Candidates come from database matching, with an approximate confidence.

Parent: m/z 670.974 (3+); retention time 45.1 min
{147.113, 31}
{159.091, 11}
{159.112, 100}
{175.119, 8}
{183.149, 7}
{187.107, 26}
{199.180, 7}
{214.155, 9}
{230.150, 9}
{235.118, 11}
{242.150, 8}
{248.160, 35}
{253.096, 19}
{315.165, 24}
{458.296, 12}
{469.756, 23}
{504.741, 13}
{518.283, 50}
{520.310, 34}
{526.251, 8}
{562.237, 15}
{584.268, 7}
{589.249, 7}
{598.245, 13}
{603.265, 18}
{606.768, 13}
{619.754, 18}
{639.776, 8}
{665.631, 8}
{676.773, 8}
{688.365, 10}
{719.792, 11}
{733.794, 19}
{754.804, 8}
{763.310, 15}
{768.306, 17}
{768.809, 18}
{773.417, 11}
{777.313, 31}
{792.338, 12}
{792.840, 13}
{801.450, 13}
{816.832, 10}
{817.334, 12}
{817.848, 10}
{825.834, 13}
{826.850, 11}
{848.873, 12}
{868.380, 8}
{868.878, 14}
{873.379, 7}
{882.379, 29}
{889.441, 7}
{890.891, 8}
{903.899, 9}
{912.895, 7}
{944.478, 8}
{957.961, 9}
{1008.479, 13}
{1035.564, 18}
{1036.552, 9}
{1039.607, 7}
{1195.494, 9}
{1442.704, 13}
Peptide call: SVQLTWTPGDDNNSPITK plus a calcium ion in place of two protons (+37.947 Da), site not determined [40%]
Interpreted peaks:
m/z 147.11: y1
m/z 159.09: imm. W
m/z 159.11: a2
m/z 187.11: b2
m/z 230.15: y2-H2O
m/z 248.16: y2
m/z 315.17: b3
m/z 458.30: y4
m/z 589.25: y11-H2O(2+)
m/z 598.25: y11(2+)
m/z 639.78: y12-H2O(2+)
m/z 773.42: y7
m/z 792.34: y14(2+)
m/z 792.84: y14(2+) isotope
m/z 848.87: y15(2+)
m/z 903.90: y16-H2O(2+)
m/z 912.90: y16(2+)
m/z 1195.49: y11

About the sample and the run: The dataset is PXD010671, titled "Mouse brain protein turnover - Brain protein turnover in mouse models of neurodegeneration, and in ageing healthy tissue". The sample is from Mus musculus. Experimental condition: medium: heavy lysine (13C6-lysine) diet. enzyme=trypsin. The instrument in this experiment was Q Exactive; ions were fragmented by HCD.